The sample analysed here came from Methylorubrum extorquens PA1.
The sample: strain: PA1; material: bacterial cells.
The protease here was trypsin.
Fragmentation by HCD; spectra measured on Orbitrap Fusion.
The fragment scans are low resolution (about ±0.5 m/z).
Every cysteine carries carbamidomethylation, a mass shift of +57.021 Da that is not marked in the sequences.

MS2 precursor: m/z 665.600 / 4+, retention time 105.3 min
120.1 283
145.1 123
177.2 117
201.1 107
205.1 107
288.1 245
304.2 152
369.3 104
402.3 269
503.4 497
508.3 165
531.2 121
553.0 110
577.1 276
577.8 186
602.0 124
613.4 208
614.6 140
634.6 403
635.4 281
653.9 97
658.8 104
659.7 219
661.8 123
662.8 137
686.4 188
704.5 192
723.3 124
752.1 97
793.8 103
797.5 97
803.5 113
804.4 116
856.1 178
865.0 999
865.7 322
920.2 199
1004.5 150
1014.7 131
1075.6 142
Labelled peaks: 402.3: y3; 503.4: y4; 634.6: y5; 804.4: y7; 1004.5: y9; 1075.6: y10; 658.8: y12++; 752.1: y14++; 865.0: y16++; 577.1: y16+++; 288.1: b3; 704.5: b7; 803.5: b8; 369.3: b4-H2O; 686.4: b7-H2O; 145.1: a2; 120.1: imm. F
Candidate sequences:
1. TADVLGFVQPEDALKAAEAVMTVQR (0.99)
PTMs: none
Chemical formula: C116H191N31O38S
Theoretical neutral mass: 2658.3687 Da
Explained intensity: 55%
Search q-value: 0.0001
Protein match: Sulfite reductase [NADPH] hemoprotein beta-component (cysI, A9W4X6)
Residues: 304-328
Order not shown by the fragments: T1-D3, V4-F7, P10-E11, D12-A13, L14-K15, A17-E18, A19-V20, V23-R25